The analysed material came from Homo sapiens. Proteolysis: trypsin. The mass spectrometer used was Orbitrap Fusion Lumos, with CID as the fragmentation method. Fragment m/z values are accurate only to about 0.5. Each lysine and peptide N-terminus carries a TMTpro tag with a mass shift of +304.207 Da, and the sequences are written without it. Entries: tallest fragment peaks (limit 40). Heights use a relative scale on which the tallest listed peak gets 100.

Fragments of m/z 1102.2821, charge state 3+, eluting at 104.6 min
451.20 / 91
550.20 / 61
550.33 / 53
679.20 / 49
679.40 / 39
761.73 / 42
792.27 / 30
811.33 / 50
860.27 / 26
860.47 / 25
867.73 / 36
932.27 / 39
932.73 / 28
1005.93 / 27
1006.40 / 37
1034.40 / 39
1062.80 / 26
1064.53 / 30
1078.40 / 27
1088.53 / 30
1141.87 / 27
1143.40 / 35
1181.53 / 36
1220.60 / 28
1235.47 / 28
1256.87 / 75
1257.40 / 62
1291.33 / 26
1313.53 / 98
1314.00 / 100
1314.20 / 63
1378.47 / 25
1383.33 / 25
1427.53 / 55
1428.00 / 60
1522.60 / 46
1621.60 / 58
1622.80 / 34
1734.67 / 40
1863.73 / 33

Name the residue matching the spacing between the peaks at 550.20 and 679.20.
Delta = 129.00; match: glutamate (E) (residue mass 129.04).

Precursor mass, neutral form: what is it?
3303.824 Da; that is (m/z − 1.00728) times 3.

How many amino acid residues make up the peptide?
Its length is 23 residues.

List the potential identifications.
- VTEILGFEDDVVIEFIFNQLEVK 99%

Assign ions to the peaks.
m/z 451.20: y1
m/z 550.20: y2
m/z 679.20: y3
m/z 792.27: y4
m/z 1034.40: y6
m/z 1181.53: y7
m/z 860.27: b5
m/z 1064.53: b7
m/z 1522.60: b11
m/z 761.73: b11++
m/z 1621.60: b12
m/z 811.33: b12++
m/z 1734.67: b13
m/z 867.73: b13++
m/z 1863.73: b14
m/z 932.27: b14++
m/z 1006.40: b15++
m/z 1062.80: b16++
m/z 1256.87: b19++
m/z 1314.00: b20++
m/z 1378.47: b21++
m/z 1428.00: b22++
m/z 1622.80: b12 iso1

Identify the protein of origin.
Serine/arginine repetitive matrix protein 1 (SRRM1, Q8IYB3), residues 56 to 78.

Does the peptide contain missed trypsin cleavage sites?
No missed cleavages.

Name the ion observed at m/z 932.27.
mz=932.27; ion=b14++; description=the first 14 residues (VTEILGFEDDVVIE), charge 2+

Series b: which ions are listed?
b5, b7, b11, b12, b13, b14, b15, b16, b19, b20, b21 and b22.